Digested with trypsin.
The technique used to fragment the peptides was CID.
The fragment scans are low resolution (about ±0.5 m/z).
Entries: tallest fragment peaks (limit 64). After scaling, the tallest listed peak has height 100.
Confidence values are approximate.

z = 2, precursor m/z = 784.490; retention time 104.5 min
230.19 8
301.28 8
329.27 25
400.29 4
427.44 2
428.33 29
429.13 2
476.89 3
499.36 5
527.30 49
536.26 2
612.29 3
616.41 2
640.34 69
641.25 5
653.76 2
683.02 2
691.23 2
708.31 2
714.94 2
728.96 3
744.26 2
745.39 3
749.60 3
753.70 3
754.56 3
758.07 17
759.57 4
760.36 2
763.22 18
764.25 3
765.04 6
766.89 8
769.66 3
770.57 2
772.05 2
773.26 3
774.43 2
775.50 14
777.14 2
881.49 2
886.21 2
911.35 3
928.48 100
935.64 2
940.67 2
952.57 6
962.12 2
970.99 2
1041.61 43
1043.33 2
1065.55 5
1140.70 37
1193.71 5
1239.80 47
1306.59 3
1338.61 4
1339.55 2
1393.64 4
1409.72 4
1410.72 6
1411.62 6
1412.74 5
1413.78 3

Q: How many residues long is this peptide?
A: 13 amino acid residues.

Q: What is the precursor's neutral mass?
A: Computed: 1566.965 Da. Method: (m/z − 1.00728) × 2.

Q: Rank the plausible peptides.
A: {"(tmt)-VVVLPSGALQISR": 0.99}

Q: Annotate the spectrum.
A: 928.48 [y9+], 640.34 [b4+], 527.30 [b3+], 1239.80 [y12+], 1041.61 [y10+], 1140.70 [y11+], 428.33 [b2+], 329.27 [b1+], 775.50 [parent-H2O++], 301.28 [a1+], 952.57 [b8+], 1193.71 [b10+], 641.25 [b4+ isotope], 499.36 [a3+], 1065.55 [b9+], 400.29 [a2+], 1393.64 [b12+], 612.29 [a4+], 911.35 [y9-NH3+], 616.41 [y5+], 881.49 [b7+]

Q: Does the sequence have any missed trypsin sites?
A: None present.

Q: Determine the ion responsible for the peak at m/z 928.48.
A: The ion observed at m/z 928.48 is y9+. It represents the last 9 residues (PSGALQISR), charge 1+.